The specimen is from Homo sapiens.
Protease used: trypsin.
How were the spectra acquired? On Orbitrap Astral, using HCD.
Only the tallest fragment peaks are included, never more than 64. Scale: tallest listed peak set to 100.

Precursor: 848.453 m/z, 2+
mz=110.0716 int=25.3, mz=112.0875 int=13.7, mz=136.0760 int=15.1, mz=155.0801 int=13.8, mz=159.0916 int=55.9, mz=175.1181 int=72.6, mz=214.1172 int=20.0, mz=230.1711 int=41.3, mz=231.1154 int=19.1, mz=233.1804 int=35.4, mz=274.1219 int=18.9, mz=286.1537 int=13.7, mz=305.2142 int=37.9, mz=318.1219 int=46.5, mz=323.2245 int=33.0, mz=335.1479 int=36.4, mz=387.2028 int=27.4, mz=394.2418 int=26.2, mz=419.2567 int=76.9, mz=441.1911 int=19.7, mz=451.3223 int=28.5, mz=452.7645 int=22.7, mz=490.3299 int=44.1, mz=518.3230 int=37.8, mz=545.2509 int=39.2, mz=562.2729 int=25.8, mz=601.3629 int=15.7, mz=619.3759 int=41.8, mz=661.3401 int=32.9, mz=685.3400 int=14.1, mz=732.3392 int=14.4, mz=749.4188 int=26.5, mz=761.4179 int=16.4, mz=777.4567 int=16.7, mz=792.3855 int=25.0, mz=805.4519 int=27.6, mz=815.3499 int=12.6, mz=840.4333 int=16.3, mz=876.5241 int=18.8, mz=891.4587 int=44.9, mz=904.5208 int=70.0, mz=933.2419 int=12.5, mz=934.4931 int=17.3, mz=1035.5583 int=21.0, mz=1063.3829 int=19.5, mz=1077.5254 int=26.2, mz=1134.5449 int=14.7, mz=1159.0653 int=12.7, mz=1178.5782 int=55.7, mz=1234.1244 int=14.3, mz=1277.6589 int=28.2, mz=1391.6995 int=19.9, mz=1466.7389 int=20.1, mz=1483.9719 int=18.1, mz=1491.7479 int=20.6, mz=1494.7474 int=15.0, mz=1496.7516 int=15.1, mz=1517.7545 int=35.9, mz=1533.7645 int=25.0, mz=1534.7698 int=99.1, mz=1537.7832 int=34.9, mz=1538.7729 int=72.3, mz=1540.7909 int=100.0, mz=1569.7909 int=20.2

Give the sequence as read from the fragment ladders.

Precursor record: m/z 848.453 | charge 2+ | neutral mass 1694.891 Da.

y series, reading in from the C-terminus, initial value water plus a proton (19.018):
y1 175.1181: +156.1003 = R
y2 335.1479: +160.0298 = C(+57.02)
y4 562.2729: +227.1250 = a gap that may be A + R, or L/I + N, or Q + V (this step gives no order)
y5 661.3401: +99.0672 = V
y6 792.3855: +131.0454 = M
y7 891.4587: +99.0732 = V
y8 1077.5254: +186.0667 = W
y9 1178.5782: +101.0528 = T
y10 1277.6589: +99.0807 = V
Step from the final y ion to the whole peptide (MH+): 418.24 = N with the terminal +304.21

With a proton (1.007) as the starting point, the b ladder from the N-terminus reads:
b1 419.2567: +418.2494 = N with the terminal +304.21
b2 518.3230: +99.0663 = V
b3 619.3759: +101.0529 = T
b4 805.4519: +186.0760 = W
b5 904.5208: +99.0689 = V
b6 1035.5583: +131.0375 = M

From these steps alone: [TMTpro]-NVTWVMV[gap 227.1250]C[Carbamidomethyl]R.

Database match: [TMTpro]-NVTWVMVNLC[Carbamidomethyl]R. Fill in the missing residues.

Gap 227.1250 -> NL (227.127)
Total: 1694.892 Da calculated, 1694.891 Da from the precursor.

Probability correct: 0.99
Identified fragments:
mz,ion
419.2567,b(1)
175.1181,y(1)
904.5208,b(5)
159.0916,Imm-W
1178.5782,y(9)
318.1219,y(2)-NH3
891.4587,y(7)
490.3299,a(2)
619.3759,b(3)
545.2509,y(4)-NH3
305.2142,intact tag
518.3230,b(2)
335.1479,y(2)
661.3401,y(5)
1277.6589,y(10)
805.4519,b(4)
387.2028,internal-VTW
1077.5254,y(8)
562.2729,y(4)
792.3855,y(6)
1035.5583,b(6)
214.1172,internal-VN
231.1154,internal-VM
274.1219,internal-LC[Carbamidomethyl]
876.5241,a(5)
777.4567,a(4)
601.3629,b(3)-H2O
112.0875,Imm-R-NH3
286.1537,internal-WV